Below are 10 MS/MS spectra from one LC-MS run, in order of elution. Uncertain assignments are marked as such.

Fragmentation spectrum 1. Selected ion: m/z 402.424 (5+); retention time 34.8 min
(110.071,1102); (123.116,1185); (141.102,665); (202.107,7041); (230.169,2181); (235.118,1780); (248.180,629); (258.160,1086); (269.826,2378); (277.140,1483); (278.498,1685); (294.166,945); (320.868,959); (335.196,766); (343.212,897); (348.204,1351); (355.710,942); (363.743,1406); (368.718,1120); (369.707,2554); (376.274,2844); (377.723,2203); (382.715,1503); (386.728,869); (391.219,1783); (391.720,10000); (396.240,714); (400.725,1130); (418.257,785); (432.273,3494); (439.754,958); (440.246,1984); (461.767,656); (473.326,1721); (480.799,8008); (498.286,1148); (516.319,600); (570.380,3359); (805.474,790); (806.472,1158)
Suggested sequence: (+229.16)-ERPT(+79.97)SPAPHRPPK(+229.16)
Match probability: 50%
Competing matches: (+229.16)-ERPTS(+79.97)PAPHRPPK(+229.16) (45%)
Organism: Homo sapiens
Fragment assignments (top candidate): 110.07 [H immonium], 230.17 [whole tag], 235.12 [PH internal], 258.16 [b2^2+], 294.17 [HR internal], 320.87 [y6^3+], 348.20 [b4-H3PO4^2+], 363.74 [y4^2+], 376.27 [y1], 391.22 [PHR internal], 391.72 [b5-H3PO4^2+], 432.27 [y5^2+], 440.25 [b6-H3PO4^2+], 473.33 [y2], 480.80 [y6^2+], 498.29 [b2-NH3], 516.32 [y7^2+], 570.38 [y3]

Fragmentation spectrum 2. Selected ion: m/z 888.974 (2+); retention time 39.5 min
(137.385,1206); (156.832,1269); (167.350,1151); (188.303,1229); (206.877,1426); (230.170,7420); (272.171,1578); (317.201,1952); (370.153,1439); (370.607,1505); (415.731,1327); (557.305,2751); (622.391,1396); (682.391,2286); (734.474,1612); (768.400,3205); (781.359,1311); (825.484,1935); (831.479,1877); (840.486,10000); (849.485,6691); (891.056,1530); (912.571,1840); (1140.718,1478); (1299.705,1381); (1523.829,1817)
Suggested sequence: (+229.16)-SPAK(+229.16)S(+79.97)PNPSTPR
Match probability: 90%
Competing matches: none
Molecular formula: C68[13C]8H128N19[15N]2O25P
Share of listed intensity explained: 29%
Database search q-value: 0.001
Organism: Homo sapiens
Residues whose order the peaks leave open: P2-S5, P6-N7, P8-T10, P11-R12
Fragment assignments: 230.17 [whole tag], 272.17 [y2], 317.20 [b1], 557.31 [y5], 768.40 [y7], 1299.71 [b8-H2O]

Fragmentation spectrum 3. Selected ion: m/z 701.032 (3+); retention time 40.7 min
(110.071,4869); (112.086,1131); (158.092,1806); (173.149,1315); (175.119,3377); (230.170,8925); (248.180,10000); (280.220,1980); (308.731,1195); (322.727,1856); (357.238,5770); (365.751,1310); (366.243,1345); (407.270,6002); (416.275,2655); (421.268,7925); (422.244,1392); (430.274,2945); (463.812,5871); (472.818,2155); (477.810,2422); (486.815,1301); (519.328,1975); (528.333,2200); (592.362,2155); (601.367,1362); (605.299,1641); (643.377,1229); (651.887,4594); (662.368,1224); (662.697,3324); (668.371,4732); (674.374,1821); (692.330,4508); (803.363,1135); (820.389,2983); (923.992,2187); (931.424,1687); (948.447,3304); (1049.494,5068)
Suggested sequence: (+229.16)-K(+229.16)GS(+79.97)QITQQSTNQSR
Match probability: 95%
Competing matches: none
Molecular formula: C77[13C]8H148N25[15N]2O32P
Share of listed intensity explained: 50%
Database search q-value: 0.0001
Organism: Homo sapiens
Residues whose order the peaks leave open: K1-G2, S3-I5, T10-S13
Fragment assignments: 112.09 [R-NH3 immonium], 158.09 [y1-NH3], 175.12 [y1], 230.17 [whole tag], 322.73 [b2^2+], 357.24 [b3-H3PO4^2+], 421.27 [b4-H3PO4^2+], 477.81 [b5-H3PO4^2+], 528.33 [b6-H3PO4^2+], 592.36 [b7-H3PO4^2+], 605.30 [y5], 668.37 [prec-H3PO4^3+], 692.33 [y6], 803.36 [y7-NH3], 820.39 [y7], 931.42 [y8-NH3], 948.45 [y8], 1049.49 [y9]

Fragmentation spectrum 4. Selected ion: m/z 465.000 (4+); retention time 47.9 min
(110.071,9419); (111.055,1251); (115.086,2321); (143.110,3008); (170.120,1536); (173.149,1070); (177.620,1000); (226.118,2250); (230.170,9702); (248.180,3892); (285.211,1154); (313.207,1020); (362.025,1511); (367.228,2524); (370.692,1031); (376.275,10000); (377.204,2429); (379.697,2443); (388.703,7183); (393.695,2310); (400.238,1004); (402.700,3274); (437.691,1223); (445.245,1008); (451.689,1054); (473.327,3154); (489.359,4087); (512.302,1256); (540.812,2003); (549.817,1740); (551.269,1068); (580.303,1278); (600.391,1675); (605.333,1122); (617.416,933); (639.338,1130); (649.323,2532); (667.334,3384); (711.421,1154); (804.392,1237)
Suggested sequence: (+229.16)-HS(+79.97)GSSHLPQQLK(+229.16)
Match probability: 50%
Competing matches: (+229.16)-HSGS(+79.97)SHLPQQLK(+229.16) (30%); (+229.16)-HSGSS(+79.97)HLPQQLK(+229.16) (15%)
Organism: Homo sapiens
Fragment assignments (top candidate): 110.07 [H immonium], 230.17 [whole tag], 367.23 [b1], 376.28 [y1], 402.70 [b6-H3PO4^2+], 451.69 [b6^2+], 489.36 [y2], 580.30 [b4-H3PO4], 600.39 [y3-NH3], 617.42 [y3], 667.33 [b5-H3PO4], 804.39 [b6-H3PO4]

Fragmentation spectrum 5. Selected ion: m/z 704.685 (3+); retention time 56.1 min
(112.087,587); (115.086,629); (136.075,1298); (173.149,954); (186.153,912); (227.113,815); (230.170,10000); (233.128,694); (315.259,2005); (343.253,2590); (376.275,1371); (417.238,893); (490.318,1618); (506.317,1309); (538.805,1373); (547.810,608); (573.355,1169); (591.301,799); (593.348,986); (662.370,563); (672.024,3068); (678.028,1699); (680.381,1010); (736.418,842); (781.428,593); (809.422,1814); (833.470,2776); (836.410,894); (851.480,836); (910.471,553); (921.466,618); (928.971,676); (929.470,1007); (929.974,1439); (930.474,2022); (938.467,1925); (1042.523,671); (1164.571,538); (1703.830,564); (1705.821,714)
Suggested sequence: (+229.16)-LYSSEESRPYT(+79.97)NK(+229.16)
Match probability: 99%
Competing matches: none
Molecular formula: C84[13C]8H145N20[15N]2O32P
Share of listed intensity explained: 73%
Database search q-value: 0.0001
Organism: Homo sapiens
Residues whose order the peaks leave open: S7-R8, P9-T11
Fragment assignments: 112.09 [R-NH3 immonium], 136.08 [Y immonium], 230.17 [whole tag], 315.26 [a1], 343.25 [b1], 376.28 [y1], 417.24 [y5-H3PO4^2+], 490.32 [y2], 506.32 [b2], 538.81 [y7-H3PO4^2+], 573.36 [y3-H3PO4], 591.30 [b8^2+], 593.35 [b3], 662.37 [b4-H2O], 672.02 [prec-H3PO4^3+], 680.38 [b4], 736.42 [y4-H3PO4], 781.43 [a5], 809.42 [b5], 833.47 [y5-H3PO4], 836.41 [y12-H3PO4^2+], 910.47 [a6], 938.47 [b6], 1164.57 [b8-NH3]

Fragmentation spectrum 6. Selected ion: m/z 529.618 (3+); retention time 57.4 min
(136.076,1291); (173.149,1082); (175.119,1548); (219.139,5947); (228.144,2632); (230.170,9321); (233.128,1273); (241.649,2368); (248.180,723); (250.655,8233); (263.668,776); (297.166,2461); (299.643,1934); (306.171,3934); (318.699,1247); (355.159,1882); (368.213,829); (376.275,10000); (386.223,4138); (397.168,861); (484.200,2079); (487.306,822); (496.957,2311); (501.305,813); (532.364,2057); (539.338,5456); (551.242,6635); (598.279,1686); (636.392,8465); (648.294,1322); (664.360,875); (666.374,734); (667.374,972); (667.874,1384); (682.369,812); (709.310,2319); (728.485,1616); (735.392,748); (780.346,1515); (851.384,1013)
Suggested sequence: (+229.16)-S(+79.97)SPQAAVPYK(+229.16) isolated at M+1
Match probability: 90%
Competing matches: none
Molecular formula: C63[13C]8H115N14[15N]2O22P
Share of listed intensity explained: 46%
Residues whose order the peaks leave open: P3-Q4
Fragment assignments: 136.08 [Y immonium], 230.17 [whole tag], 318.70 [y3^2+], 376.28 [y1], 386.22 [b2-H3PO4], 397.17 [b1], 484.20 [b2], 539.34 [y2], 636.39 [y3], 682.37 [b5-H3PO4], 709.31 [b4], 780.35 [b5], 851.38 [b6]

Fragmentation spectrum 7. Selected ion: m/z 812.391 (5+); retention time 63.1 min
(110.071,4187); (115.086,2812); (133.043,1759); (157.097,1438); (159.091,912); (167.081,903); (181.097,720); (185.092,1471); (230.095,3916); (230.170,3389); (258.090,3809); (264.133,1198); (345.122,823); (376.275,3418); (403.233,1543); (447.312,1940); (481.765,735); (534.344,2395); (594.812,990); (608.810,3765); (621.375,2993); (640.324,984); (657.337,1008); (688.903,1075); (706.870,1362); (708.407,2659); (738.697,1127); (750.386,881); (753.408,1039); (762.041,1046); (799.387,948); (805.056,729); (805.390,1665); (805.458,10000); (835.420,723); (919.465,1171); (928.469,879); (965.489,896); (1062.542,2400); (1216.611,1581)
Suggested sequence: (+229.16)-YRPENTPEPVSTS(+79.97)VSHYGAEPTTVSPC(+57.02)PSSSAK(+229.16)
Match probability: 55%
Competing matches: (+229.16)-YRPENTPEPVST(+79.97)SVSHYGAEPTTVSPC(+57.02)PSSSAK(+229.16) (20%); (+229.16)-YRPENTPEPVSTSVS(+79.97)HYGAEPTTVSPC(+57.02)PSSSAK(+229.16) (5%); none of these (20%)
Fragment assignments (top candidate): 110.07 [H immonium], 133.04 [C(cam) immonium], 157.10 [SP-CO internal], 167.08 [SP-H2O internal], 185.09 [SP internal], 230.10 [PC(+57.02)-CO internal], 230.17 [whole tag], 258.09 [PC(+57.02) internal], 345.12 [SPC(+57.02) internal], 376.28 [y1], 403.23 [y6^2+], 447.31 [y2], 534.34 [y3], 608.81 [b8^2+], 621.38 [y4], 657.34 [b9^2+], 706.87 [b10^2+], 708.41 [y5], 750.39 [b11^2+], 805.46 [y6], 835.42 [b13-H3PO4^2+], 928.47 [b15-H3PO4^2+], 965.49 [y7], 1062.54 [y8], 1216.61 [b8]

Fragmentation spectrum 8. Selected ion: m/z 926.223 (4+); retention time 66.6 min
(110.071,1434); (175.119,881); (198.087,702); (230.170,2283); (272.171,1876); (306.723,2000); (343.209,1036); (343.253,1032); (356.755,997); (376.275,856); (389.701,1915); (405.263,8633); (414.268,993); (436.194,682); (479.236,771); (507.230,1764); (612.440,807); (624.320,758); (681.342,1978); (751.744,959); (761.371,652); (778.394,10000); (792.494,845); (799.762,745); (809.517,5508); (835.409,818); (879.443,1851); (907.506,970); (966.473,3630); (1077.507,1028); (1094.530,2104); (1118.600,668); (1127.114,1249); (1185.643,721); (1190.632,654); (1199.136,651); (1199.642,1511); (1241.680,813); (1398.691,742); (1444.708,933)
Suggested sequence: (+229.16)-LLRQS(+79.97)PPLPGREEEPGLGDSGIQSTPGSGHAPR
Match probability: 90%
Competing matches: none
Molecular formula: C152[13C]4H255N47[15N]O54P
Share of listed intensity explained: 81%
Organism: Homo sapiens
Residues whose order the peaks leave open: L2-R3, Q4-I22, S28-H30
Fragment assignments: 110.07 [H immonium], 175.12 [y1], 230.17 [whole tag], 272.17 [y2], 306.72 [b3^2+], 343.21 [y3], 343.25 [b1], 389.70 [y8^2+], 405.26 [b5-H3PO4^2+], 436.19 [PGSGH internal], 507.23 [PGSGHA internal], 612.44 [b3], 624.32 [y6], 681.34 [y7], 761.37 [y8-NH3], 778.39 [y8], 809.52 [b5-H3PO4], 879.44 [y9], 966.47 [y10], 1077.51 [y11-NH3], 1094.53 [y11], 1127.11 [b19-H3PO4^2+], 1199.14 [b21-H3PO4^2+], 1199.64 [b21-H3PO4^2+ 13C]

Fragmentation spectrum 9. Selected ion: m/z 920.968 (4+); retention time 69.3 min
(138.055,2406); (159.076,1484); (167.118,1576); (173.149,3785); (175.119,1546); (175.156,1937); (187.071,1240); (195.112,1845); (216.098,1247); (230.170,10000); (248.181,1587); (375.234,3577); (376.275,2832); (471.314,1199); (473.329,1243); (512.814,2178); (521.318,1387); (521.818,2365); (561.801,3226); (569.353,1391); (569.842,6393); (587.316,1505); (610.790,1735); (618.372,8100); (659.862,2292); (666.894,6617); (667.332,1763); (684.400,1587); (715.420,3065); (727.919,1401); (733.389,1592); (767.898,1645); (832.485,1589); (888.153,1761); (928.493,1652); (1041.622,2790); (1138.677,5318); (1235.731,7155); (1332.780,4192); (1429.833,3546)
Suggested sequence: (+229.16)-S(+79.97)K(+229.16)GS(+79.97)LEITESQSADAEPPPPPK(+229.16)PDLSR
Match probability: 90%
Competing matches: none
Molecular formula: C145[13C]12H259N36[15N]3O57P2
Share of listed intensity explained: 71%
Organism: Homo sapiens
Residues whose order the peaks leave open: S1-E6, T8-E16, P21-K22, P23-D24, L25-S26
Fragment assignments: 159.08 [SA internal], 167.12 [PP-CO internal], 175.12 [y1], 187.07 [AD internal], 195.11 [PP internal], 216.10 [SQ internal], 230.17 [whole tag], 375.23 [y3], 521.32 [y7^2+], 561.80 [b6-H3PO4^2+], 569.84 [y8^2+], 587.32 [y5], 610.79 [b6^2+], 618.37 [y9^2+], 666.89 [y10^2+], 667.33 [b7^2+], 715.42 [y11^2+], 733.39 [b9-H3PO4^2+], 1041.62 [y7], 1138.68 [y8], 1235.73 [y9], 1332.78 [y10], 1429.83 [y11]

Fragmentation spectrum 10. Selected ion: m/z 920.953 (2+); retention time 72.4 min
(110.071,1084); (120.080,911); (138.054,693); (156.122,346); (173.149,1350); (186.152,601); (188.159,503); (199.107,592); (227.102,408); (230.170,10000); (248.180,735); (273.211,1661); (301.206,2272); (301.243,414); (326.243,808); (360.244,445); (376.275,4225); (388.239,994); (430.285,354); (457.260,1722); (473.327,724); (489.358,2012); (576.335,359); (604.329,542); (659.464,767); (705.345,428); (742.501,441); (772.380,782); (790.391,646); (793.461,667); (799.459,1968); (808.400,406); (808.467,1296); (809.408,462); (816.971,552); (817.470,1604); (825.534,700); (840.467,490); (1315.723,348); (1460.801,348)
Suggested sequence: (+229.16)-ASS(+79.97)FADM(+15.99)M(+15.99)GILK(+229.16)
Match probability: 98%
Competing matches: none
Molecular formula: C71[13C]8H132N15[15N]2O26PS2
Share of listed intensity explained: 58%
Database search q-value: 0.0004
Organism: Homo sapiens
Residues whose order the peaks leave open: S3-M8, G9-I10
Fragment assignments: 120.08 [F immonium], 230.17 [whole tag], 273.21 [a1], 301.21 [b1], 360.24 [a2], 376.28 [y1], 388.24 [b2], 457.26 [b3-H3PO4], 489.36 [y2], 604.33 [b4-H3PO4], 659.46 [y4], 742.50 [y5-CH4SO], 790.39 [b6-H3PO4]

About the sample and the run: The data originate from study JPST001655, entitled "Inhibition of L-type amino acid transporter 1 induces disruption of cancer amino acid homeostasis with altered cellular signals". Organism of origin: Homo sapiens. Tryptic phosphopeptides enriched by Fe(III)-IMAC, TMT 10-plex labeled, mixed, high pH C18 fractionated; nano LC-MS/MS on Q Exactive, MS2-based TMT quantitation. Sample conditions: material: biliary tract cancer cells; strain: KKU-100; time: 15 min; extract: Fe(III)-IMAC phosphopeptide enrichment. Proteolysis: trypsin. MS used: Q Exactive.